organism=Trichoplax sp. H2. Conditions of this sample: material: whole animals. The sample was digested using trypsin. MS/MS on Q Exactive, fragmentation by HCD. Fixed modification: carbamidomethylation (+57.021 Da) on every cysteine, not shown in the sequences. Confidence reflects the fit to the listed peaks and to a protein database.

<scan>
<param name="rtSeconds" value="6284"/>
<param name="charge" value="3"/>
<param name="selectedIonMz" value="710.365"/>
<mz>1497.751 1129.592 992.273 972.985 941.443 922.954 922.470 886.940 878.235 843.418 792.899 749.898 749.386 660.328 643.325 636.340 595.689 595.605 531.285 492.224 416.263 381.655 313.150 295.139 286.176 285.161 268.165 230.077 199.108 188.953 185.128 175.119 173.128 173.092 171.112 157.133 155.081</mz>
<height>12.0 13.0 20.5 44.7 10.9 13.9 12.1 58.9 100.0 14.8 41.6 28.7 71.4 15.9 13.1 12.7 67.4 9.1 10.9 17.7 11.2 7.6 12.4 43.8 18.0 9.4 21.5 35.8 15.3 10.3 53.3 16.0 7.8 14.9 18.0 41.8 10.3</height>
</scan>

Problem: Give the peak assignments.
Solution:
y1 175.119
y3 416.263
y4 531.285
y5 660.328
y9 1129.592
y11(2+) 636.340
y13 1497.751
y13(2+) 749.386
y14(2+) 792.899
y15(2+) 843.418
y16(2+) 886.940
y17(2+) 922.470
y18(2+) 972.985
b2 185.128
b3 286.176
b3-H2O 268.165
a2 157.133
internal AT-H2O 155.081
internal AV 171.112
internal AT 173.092

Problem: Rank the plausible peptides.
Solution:
- LATASTSPEAAVQNKEDIQR: 99%

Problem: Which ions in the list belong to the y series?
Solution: y1, y3, y4, y5, y9, y11, y13, y14, y15, y16, y17 and y18.